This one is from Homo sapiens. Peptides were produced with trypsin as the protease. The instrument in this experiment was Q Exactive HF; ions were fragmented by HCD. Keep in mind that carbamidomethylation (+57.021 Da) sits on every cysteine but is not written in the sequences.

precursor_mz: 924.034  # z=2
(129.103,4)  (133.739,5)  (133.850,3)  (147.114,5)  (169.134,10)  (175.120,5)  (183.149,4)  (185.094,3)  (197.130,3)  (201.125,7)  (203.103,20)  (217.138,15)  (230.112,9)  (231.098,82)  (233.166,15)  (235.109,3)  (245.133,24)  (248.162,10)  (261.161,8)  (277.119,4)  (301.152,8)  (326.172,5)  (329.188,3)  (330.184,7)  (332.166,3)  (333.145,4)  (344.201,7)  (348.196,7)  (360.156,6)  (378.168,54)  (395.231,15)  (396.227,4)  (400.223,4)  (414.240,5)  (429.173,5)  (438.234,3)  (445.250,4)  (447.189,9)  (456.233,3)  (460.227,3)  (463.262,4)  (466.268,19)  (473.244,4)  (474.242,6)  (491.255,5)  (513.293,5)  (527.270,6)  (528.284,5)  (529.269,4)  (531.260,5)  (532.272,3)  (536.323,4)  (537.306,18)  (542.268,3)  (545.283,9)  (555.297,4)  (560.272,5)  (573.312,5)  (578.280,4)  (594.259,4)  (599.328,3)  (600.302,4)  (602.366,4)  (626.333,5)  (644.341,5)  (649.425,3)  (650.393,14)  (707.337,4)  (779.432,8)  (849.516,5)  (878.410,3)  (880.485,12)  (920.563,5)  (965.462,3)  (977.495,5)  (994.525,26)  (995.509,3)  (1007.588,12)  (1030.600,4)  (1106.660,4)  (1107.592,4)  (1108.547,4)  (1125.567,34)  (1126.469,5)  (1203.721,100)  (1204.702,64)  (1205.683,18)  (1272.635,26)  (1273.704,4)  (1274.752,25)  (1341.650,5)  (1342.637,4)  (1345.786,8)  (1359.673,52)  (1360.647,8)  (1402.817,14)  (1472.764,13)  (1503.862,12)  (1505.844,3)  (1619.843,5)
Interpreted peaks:
175.120	y1
217.138	a2
230.112	int TGA
245.133	b2
301.152	int TGAA
332.166	int MVT
344.201	b3
445.250	b4
536.323	y4
555.297	b6-18
573.312	b6
602.366	y11^2+
626.333	b7-18
644.341	b7
849.516	y7
920.563	y8
1007.588	y9
1106.660	y10
1203.721	y11
1274.752	y12
1345.786	y13
1402.817	y14
1503.862	y15
Plausible peptides:
  LMVTGAAPVSATVLTFLR (prob. 0.99)
Modifications: none | Elemental formula: C84H143N21O23S | Monoisotopic mass: 1846.0386 Da | Explained intensity: 27% | Source protein: Long-chain-fatty-acid--CoA ligase 1 (ACSL1, P33121) | Protein positions: 430-447 | Protein's organism: Homo sapiens | Order not shown by the fragments: L1-M2, T12-L14, T15-L17